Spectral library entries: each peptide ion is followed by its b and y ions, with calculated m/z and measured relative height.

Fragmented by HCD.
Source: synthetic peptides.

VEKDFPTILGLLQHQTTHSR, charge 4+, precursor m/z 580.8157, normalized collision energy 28
175.12 1 y1
229.12 5 b2
262.15 2 y2
358.68 2 b6^2
369.86 1 y9^3
399.21 2 y3
407.55 2 y10^3
409.21 6 b7^2
426.56 4 y11^3
433.71 5 y7^2
464.26 17 y12^3
465.75 6 b8^2
472.24 2 b4
497.74 4 y8^2
500.26 2 y4
501.95 1 y13^3
522.29 3 b9^2
550.80 1 b10^2
554.29 12 y9^2
567.98 3 y15^3
601.31 3 y5
610.83 10 y10^2
619.31 5 b5
639.34 100 y11^2
655.35 2 y17^3
695.88 62 y12^2
698.05 5 y18^3
716.36 1 b6
729.36 4 y6
741.06 1 y19^3
752.42 13 y13^2
802.95 4 y14^2
817.41 14 b7
851.47 2 y15^2
866.42 3 y7
930.49 13 b8
994.48 2 y8
1100.60 1 b10

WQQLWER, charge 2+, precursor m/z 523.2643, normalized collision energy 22
175.12 9 y1
304.16 13 y2
315.15 47 b2
366.20 1 y5^2
430.22 5 y6^2
443.20 11 b3
490.24 19 y3
556.29 6 b4
603.32 24 y4
731.38 100 y5
742.37 2 b5
859.44 17 y6
871.41 1 b6

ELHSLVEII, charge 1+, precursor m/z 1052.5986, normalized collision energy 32
380.19 66 b3
467.22 54 b4
580.31 55 b5
679.38 53 b6
808.42 100 b7
921.50 25 b8

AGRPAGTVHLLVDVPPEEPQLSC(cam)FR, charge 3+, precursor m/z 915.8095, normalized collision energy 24
175.12 6 y1
424.23 13 b9^2
480.77 26 b10^2
537.31 29 b11^2
586.85 19 b12^2
644.36 84 b13^2
680.32 100 y11^2
693.90 69 b14^2
710.39 4 b8
729.86 6 y12^2
742.42 9 b15^2
847.45 4 b9
907.45 21 y7
919.99 4 b18^2
1262.58 12 y10
1287.72 7 b13
1359.64 56 y11
1386.79 31 b14
1573.73 4 y13
1672.80 4 y14

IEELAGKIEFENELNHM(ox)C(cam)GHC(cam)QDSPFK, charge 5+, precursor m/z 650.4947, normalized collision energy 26
147.11 15 y1
243.13 100 b2
294.18 3 y2
372.18 32 b3
391.23 6 y3
441.19 3 y7^2
478.27 19 y4
485.26 5 b4
507.20 5 y12^3
545.22 5 y13^3
556.30 2 b5
582.91 6 y14^3
593.29 4 y5
613.32 2 b6
625.92 2 y15^3
630.33 4 b11^2
663.94 12 y16^3
706.95 4 y17^3
741.41 7 b7
755.98 14 y18^3
760.30 7 y12^2
798.99 9 y19^3
817.32 10 y13^2
836.68 9 y20^3
873.86 9 y14^2
881.38 9 y7
898.39 11 y22^3
922.07 12 y23^3
959.76 5 y24^3
995.40 5 y16^2

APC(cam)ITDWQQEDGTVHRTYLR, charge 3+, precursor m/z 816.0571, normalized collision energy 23
169.10 11 b2
175.12 3 y1
329.13 22 b3
442.21 21 b4
543.26 3 b5
551.81 22 y9^2
552.31 15 y4
609.32 7 y10^2
658.29 7 b6
673.84 2 y11^2
737.87 8 y12^2
801.90 14 y13^2
894.94 35 y14^2
952.46 24 y15^2
1002.98 100 y16^2
1059.52 34 y17^2
1139.54 41 y18^2
1344.55 2 b11

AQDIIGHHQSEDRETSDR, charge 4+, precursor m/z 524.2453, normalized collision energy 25
175.12 1 y1
200.10 14 b2
315.13 5 b3
377.18 1 y3
382.19 1 y6^2
408.18 1 y10^3
428.21 1 b4
436.72 1 b8^2
439.70 2 y7^2
453.87 2 y11^3
478.23 1 y4
499.55 2 y12^3
500.75 1 b9^2
504.22 1 y8^2
518.56 9 y13^3
541.30 1 b5
547.74 1 y9^2
556.26 16 y14^3
593.95 12 y15^3
607.27 1 y5
608.79 1 b11^2
611.77 2 y10^2
632.29 100 y16^3
640.62 1 b17^3
666.30 1 b12^2
674.98 3 y17^3
680.30 3 y11^2
735.38 1 b7
748.83 1 y12^2
777.34 3 y13^2
833.88 1 y14^2
872.44 1 b8